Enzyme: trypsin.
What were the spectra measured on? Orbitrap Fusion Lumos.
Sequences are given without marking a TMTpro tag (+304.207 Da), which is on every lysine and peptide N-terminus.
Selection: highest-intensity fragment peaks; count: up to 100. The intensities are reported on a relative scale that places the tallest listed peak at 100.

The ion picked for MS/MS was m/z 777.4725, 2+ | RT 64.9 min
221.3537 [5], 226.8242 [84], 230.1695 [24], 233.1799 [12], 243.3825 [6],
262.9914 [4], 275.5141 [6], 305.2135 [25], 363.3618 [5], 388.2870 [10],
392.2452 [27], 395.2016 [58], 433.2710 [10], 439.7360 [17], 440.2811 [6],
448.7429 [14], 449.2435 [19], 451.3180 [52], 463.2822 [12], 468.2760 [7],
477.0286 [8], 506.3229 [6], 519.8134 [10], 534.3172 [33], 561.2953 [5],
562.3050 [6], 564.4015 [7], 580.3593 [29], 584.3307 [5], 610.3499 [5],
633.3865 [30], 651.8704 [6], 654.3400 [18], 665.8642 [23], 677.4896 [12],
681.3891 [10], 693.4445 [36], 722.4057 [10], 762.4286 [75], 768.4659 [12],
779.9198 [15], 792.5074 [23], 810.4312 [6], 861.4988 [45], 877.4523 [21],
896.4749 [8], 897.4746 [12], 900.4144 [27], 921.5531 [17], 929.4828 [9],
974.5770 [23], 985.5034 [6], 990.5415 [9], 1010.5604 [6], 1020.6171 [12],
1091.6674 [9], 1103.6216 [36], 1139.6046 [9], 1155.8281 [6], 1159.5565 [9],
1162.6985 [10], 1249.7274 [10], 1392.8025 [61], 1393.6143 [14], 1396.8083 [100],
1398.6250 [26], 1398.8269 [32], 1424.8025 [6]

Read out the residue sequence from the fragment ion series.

Since the precursor at m/z 777.4725 has charge 2+, its neutral mass is 1552.930 Da.

The y ions, taken from the C-terminus, build up from water plus a proton (19.018):
y1 451.3180: +432.3002 = K(+304.21)
y2 580.3593: +129.0413 = E
y3 693.4445: +113.0852 = L/I
y4 792.5074: +99.0629 = V
y5 921.5531: +129.0457 = E
y6 1020.6171: +99.0640 = V
y7 1091.6674: +71.0503 = A
y8 1162.6985: +71.0311 = A
Between the last y ion and the whole peptide (MH+): 391.24 = S with the terminal +304.21

From the N-terminus, the b series, with one proton (1.007) as its origin:
b1 392.2452: +391.2379 = S with the terminal +304.21
b2 463.2822: +71.0370 = A
b3 534.3172: +71.0350 = A
b4 633.3865: +99.0693 = V
b5 762.4286: +129.0421 = E
b6 861.4988: +99.0702 = V
b7 974.5770: +113.0782 = L/I
b8 1103.6216: +129.0446 = E
Mass difference, last b ion to MH+ minus H2O: 432.31 = K(+304.21)

SAAVEVLEK, calculated mass 1552.932 Da, is the peptide that was matched. The steps do not tell L from I, so the letters chosen there are not shown by the ladders.

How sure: almost certain
Marked peaks:
762.4286  b5
451.3180  y1
861.4988  b6
693.4445  y3
1103.6216  b8
534.3172  b3
633.3865  b4
580.3593  y2
392.2452  b1
305.2135  whole tag
974.5770  b7
792.5074  y4
921.5531  y5
1020.6171  y6
463.2822  b2
768.4659  parent-H2O++
1162.6985  y8
1091.6674  y7
506.3229  a3